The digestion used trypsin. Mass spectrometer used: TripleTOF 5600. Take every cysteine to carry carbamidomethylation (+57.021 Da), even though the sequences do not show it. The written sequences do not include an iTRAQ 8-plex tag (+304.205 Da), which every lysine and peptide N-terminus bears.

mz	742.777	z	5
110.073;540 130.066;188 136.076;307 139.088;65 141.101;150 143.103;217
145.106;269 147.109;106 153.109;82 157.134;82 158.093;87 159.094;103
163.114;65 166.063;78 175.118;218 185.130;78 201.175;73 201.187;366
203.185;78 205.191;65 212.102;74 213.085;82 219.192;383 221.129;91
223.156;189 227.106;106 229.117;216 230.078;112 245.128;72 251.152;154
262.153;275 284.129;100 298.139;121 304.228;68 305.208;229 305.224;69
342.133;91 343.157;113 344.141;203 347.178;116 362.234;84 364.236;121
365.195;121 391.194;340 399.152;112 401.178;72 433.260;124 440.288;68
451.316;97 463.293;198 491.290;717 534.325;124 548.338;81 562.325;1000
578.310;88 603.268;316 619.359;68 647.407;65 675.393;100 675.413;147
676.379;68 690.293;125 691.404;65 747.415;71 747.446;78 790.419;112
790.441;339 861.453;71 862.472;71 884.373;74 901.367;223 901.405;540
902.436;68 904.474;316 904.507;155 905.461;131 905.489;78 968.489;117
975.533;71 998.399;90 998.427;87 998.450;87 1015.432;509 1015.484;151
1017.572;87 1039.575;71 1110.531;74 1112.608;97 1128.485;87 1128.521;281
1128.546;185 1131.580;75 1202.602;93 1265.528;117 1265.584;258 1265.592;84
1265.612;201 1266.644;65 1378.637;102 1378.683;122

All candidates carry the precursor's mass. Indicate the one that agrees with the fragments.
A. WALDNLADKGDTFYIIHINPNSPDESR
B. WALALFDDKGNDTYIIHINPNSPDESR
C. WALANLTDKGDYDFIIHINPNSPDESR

Option A, WALDNLADKGDTFYIIHINPNSPDESR.

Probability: 99%
Fragment matches: 175.118 [y1], 262.153 [y2], 391.194 [y3], 603.268 [y5], 690.293 [y6], 901.405 [y8], 1015.432 [y9], 1128.521 [y10], 1265.584 [y11], 1378.683 [y12], 491.290 [b1], 562.325 [b2], 675.413 [b3], 790.441 [b4], 904.474 [b5], 1017.572 [b6], 904.507 [b11++], 861.453 [b17+++], 158.093 [y1-NH3], 245.128 [y2-NH3], 884.373 [y8-NH3], 998.427 [y9-NH3], 1110.531 [y10-H2O], 463.293 [a1], 534.325 [a2], 647.407 [a3], 212.102 [int(NP)], 213.085 [int(PD)], 223.156 [int(IH-CO)], 229.117 [int(LD)], 230.078 [int(DN)], 251.152 [int(IH)], 364.236 [int(IIH)], 365.195 [int(HIN)], 110.073 [imm H], 136.076 [imm Y], 159.094 [imm W]